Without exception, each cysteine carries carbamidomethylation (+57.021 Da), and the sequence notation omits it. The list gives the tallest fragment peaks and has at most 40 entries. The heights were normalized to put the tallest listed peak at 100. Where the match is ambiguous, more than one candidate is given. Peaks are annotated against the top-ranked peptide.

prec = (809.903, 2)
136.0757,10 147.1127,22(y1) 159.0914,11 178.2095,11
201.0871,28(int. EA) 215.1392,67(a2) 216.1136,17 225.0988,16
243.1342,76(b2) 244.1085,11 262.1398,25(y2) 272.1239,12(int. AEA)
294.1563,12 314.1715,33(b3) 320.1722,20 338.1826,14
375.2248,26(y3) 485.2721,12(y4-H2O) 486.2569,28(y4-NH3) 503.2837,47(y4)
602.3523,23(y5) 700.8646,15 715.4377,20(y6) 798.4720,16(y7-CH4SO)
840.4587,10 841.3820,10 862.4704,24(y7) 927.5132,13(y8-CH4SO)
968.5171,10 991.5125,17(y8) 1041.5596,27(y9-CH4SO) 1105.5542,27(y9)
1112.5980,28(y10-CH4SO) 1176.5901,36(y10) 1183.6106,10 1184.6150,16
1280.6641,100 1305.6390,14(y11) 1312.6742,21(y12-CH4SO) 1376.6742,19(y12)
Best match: LEAEANEM(+15.99)LVQLDK [0.99]
Modifications: oxidation on M8
Formula: C68H115N17O26S
Monoisotopic mass: 1617.7920 Da
Matched intensity: 69%
Backbone bonds with an ion: 12 of 13
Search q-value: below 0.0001
Protein: Hypothetical lipoprotein (Fjoh_1698, A5FJ83)
Location: 68-81
Taxon: Flavobacterium johnsoniae
Order not fixed by the main ion series: L1-E2

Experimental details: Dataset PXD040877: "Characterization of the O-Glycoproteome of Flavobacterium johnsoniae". Source species: Flavobacterium johnsoniae UW101. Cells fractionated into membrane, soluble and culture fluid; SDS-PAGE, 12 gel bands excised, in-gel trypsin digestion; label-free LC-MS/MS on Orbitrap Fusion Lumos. The sample: strain: UW101; extract: SDS-PAGE gel bands, trypsin digest. Proteolytic enzyme: trypsin. Data were collected on Orbitrap Fusion Lumos.